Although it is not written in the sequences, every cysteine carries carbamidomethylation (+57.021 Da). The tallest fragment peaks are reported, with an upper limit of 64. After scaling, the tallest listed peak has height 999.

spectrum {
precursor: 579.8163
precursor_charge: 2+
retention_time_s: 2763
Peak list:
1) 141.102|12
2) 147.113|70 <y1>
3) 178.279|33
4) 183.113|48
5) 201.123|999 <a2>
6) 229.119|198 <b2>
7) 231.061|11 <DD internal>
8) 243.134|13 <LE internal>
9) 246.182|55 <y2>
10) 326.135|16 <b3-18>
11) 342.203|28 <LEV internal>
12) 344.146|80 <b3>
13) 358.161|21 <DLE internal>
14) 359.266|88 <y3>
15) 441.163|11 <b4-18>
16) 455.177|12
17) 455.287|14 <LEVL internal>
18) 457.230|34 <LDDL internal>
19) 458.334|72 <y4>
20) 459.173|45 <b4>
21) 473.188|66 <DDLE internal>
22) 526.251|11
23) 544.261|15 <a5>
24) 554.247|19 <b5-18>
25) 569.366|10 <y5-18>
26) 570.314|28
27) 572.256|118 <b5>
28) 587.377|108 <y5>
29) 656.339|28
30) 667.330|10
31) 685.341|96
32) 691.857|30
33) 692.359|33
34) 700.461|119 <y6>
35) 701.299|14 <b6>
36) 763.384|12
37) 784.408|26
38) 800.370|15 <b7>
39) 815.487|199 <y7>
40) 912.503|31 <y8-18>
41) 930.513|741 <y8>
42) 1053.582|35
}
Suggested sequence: DLDDLEVLVK
Assignment confidence: confident, 99%
Chemical formula: C51H87N11O19
Monoisotopic mass: 1157.6180 Da
Precursor error: +0.1 ppm
Share of listed intensity explained: 89%
Organism: Homo sapiens

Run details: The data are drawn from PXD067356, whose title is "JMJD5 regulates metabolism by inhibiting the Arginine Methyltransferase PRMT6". Organisms in this study: Homo sapiens and Mus musculus. Recorded for this sample: genotype: JMJD5 wild type. The sample was digested using trypsin. Instrument used: Orbitrap Fusion Lumos. Fragmentation used: HCD.